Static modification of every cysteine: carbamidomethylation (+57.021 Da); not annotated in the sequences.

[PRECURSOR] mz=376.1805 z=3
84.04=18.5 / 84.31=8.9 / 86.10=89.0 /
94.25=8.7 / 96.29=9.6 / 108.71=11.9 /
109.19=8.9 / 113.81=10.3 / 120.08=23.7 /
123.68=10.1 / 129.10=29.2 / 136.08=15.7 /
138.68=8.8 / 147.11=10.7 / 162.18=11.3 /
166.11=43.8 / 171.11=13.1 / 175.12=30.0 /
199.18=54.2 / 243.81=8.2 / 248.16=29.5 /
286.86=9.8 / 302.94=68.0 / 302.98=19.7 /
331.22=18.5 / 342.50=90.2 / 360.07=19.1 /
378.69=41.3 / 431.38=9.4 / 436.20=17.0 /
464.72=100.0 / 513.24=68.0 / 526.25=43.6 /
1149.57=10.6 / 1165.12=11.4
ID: TPGDFYDRR
P(correct): 0.99
Modified residues: none
Calculated mass: 1125.5203 Da
Precursor mass error: -0.6 ppm
Intensity explained: 47%
Bonds covered: 6 of 8
Protein: Girdin (CCDC88A, Q3V6T2)
Position in protein: 1739-1747
Species: Homo sapiens
Observed mass: 1125.520 Da
Fragment ions: immonium F at 120.08 | immonium Y at 136.08 | y2++ at 166.11 | a2 at 171.11 | y1 at 175.12 | y2 at 331.22 | y8+++ at 342.50 | y5++ at 378.69 | y6++ at 436.20 | y7++ at 464.72 | y8++ at 513.24

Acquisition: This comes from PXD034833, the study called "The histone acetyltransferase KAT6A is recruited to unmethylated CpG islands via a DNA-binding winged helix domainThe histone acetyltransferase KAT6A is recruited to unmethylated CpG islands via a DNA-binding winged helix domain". Source organism: Homo sapiens. Experimental condition: strain: HEK293; material: cells; extract: FLAG immunoprecipitation. Proteins were proteolysed with trypsin. Fragmentation: HCD; instrument: Q Exactive HF.